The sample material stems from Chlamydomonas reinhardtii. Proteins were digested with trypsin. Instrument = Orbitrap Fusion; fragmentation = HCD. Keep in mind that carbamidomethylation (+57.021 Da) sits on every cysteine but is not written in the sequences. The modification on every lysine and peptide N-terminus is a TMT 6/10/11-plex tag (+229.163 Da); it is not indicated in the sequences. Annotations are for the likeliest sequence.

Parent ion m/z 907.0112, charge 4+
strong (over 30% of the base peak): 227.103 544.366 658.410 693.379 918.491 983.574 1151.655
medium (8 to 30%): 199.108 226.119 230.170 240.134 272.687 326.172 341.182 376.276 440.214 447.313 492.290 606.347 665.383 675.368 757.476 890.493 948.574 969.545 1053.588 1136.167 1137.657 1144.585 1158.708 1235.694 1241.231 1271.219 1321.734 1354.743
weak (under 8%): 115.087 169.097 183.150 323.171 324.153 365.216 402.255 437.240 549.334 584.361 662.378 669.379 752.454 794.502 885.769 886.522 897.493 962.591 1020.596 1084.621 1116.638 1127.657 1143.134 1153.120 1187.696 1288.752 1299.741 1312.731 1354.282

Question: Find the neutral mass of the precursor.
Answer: In daltons, 3624.016, from (m/z − 1.00728) × 4.

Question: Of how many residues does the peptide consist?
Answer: Peptide length = 29 residues.

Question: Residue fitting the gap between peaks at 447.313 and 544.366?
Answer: Spacing 97.053 -> proline (P), residue mass 97.053.

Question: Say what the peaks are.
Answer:
376.28  y1
447.31  y2
544.37  y3
272.69  y3++
658.41  y4
757.48  y5
886.52  y6
983.57  y7
492.29  y7++
1084.62  y8
662.38  y11++
1136.17  y18++
1241.23  y20++
1354.28  y22++
402.26  b2
606.35  b4
693.38  b5
918.49  b7
1144.59  b9
969.55  b14++
1053.59  b16++
1151.66  b18++
1235.69  b20++
1271.22  b21++
1321.73  b22++
1137.66  y9-H2O
1127.66  y18-NH3++
675.37  b5-H2O
1143.13  b18-NH3++
1312.73  b22-H2O++
665.38  a5
890.49  a7
169.10  internal PA
199.11  internal TP
226.12  internal PQ
227.10  internal PE
240.13  internal PAA
323.17  internal PQP
324.15  internal PEP
326.17  internal PEV
341.18  internal PAAT
365.22  internal PAPV
437.24  internal PEPL
440.21  internal PEVN
584.36  internal PEK
752.45  internal PEKPA
794.50  internal PLPEK
230.17  tag ion

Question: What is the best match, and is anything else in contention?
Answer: TAFGSPQPEPLPEKPAPVPAATPEVNPAK, probability 99%

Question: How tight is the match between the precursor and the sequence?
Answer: The calculated m/z comes out at 907.0116, for an error of -0.4 ppm.

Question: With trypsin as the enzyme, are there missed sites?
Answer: No.

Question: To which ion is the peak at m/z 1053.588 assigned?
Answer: The signal at m/z 1053.588 is annotated b16++: the first 16 residues (TAFGSPQPEPLPEKPA), charge 2+.

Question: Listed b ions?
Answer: b2, b4, b5, b7, b9, b14, b16, b18, b20, b21 and b22.